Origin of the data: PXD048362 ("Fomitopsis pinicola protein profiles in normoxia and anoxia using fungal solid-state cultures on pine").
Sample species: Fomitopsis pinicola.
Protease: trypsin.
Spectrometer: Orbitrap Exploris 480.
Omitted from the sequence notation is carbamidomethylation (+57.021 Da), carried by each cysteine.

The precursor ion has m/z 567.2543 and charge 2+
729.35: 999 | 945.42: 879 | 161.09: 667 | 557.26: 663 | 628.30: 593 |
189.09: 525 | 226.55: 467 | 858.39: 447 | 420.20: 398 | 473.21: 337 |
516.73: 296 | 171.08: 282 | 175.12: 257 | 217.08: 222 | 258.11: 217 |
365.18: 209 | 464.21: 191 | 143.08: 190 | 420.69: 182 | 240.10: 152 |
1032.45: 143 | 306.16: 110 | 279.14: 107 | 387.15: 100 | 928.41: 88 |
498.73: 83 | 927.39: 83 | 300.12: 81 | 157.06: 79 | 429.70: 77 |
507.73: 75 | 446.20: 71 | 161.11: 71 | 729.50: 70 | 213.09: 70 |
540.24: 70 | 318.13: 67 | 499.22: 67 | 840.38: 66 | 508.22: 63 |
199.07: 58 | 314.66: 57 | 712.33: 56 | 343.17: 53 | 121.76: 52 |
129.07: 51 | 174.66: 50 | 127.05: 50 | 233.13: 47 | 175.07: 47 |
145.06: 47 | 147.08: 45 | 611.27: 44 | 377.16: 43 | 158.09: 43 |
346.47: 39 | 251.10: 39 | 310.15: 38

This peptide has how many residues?
Residues: 10.

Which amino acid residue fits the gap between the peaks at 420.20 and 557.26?
For a gap of 137.06, the match is histidine (H), with residue mass 137.06.

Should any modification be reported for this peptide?
No.

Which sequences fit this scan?
TSSETAHNMR
Assignment confidence: 99%

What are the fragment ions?
internal SS-CO 147.08
internal SS-H2O 157.06
y1-NH3 158.09
a2 161.09
b2-H2O 171.08
internal SS 175.07
y1 175.12
b2 189.09
internal SE-H2O 199.07
internal SE 217.08
b3-H2O 258.11
internal SET-H2O 300.12
y2 306.16
internal TAH 310.15
y5++ 314.66
internal SET 318.13
y6++ 365.18
b4-H2O 387.15
y3 420.20
y7-H2O++ 420.69
y7++ 429.70
y8-H2O++ 464.21
y8++ 473.21
y9-H2O++ 507.73
y9-NH3++ 508.22
y9++ 516.73
y4-NH3 540.24
y4 557.26
y5-NH3 611.27
y5 628.30
y6 729.35
y7-H2O 840.38
y7 858.39
y8 945.42
y9 1032.45

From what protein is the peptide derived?
Elongation factor 2 (FOMPIDRAFT_1023239, S8E972, Fomitopsis schrenkii), residues 470 to 479.